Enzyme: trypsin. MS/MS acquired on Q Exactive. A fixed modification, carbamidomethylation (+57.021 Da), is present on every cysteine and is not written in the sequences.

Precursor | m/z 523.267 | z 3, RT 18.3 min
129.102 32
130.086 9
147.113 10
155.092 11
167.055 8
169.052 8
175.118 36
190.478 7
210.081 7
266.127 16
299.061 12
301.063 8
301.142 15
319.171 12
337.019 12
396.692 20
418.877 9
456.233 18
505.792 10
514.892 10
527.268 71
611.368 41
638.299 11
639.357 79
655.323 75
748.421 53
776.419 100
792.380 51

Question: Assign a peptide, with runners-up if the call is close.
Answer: RGGSLPAHHQAHGSR (prob. 99%)

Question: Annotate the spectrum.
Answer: b8 = 776.42; b7 = 639.36; y6 = 655.32; y5 = 527.27; a8 = 748.42; y7 = 792.38; y1 = 175.12; y7++ = 396.69; y4 = 456.23; y3 = 319.17; y6-NH3 = 638.30

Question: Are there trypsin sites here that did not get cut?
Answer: The count is 1, after R1.